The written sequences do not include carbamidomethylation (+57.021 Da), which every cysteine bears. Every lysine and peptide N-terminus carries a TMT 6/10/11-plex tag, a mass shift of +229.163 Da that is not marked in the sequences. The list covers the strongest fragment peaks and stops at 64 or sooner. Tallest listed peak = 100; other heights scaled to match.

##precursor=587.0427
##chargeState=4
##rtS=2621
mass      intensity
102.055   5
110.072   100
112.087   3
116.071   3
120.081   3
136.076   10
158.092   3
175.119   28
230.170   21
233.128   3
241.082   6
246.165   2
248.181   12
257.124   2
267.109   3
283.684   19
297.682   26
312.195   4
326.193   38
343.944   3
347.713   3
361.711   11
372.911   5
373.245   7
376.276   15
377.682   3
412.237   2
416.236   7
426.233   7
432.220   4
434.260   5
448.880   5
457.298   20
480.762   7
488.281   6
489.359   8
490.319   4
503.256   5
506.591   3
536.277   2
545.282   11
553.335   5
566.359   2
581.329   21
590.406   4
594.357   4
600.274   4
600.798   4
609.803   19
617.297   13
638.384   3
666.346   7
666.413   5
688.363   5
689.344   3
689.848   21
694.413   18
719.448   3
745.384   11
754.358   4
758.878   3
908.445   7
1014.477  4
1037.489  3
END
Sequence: FGFLHEEELPYHNAAADR
ID confidence: 99%
Other contenders: none found
Formula: C104[13C]4H154N27[15N]O31
Share of listed intensity explained: 53%
Cleavages seen: 13 of 17
Protein match: USP6 N-terminal-like protein (Usp6nl, Q80XC3)
Taxon: Mus musculus
Observed mass: 2344.142 Da
Fragment ions: imm(H) = 110.072, y1 = 175.119, intact tag = 230.170, b3 = 581.329, b8²⁺ = 609.803, b4 = 694.413, y6 = 617.297, b7²⁺ = 545.282, imm(Y) = 136.076, b5²⁺ = 416.236, b6²⁺ = 480.762, b9²⁺ = 666.346, a3 = 553.335, y5 = 503.256, imm(E) = 102.055, b2 = 434.260, y9 = 1014.477, y6-NH3 = 600.274, b8-H2O²⁺ = 600.798, y4 = 432.220, y7 = 754.358, int HE = 267.109, y7²⁺ = 377.682, imm(F) = 120.081, imm(R-NH3) = 112.087, y1-NH3 = 158.092, int NAA = 257.124, b7-H2O²⁺ = 536.277

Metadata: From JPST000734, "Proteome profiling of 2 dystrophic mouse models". Taxonomy: Mus musculus. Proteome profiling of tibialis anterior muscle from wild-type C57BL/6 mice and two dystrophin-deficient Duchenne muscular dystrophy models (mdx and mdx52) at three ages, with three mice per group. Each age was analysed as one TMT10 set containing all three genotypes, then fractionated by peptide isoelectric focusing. Sample conditions: strain: C57BL/6 background; material: tibialis anterior muscle; health: mixed: healthy and Duchenne muscular dystrophy models; multiplexed genotypes: wild type, mdx, mdx52 (3 mice each); fraction: IEF fraction 69. The digestion used trypsin. Peptides were fragmented with HCD and the spectra were recorded on Q Exactive.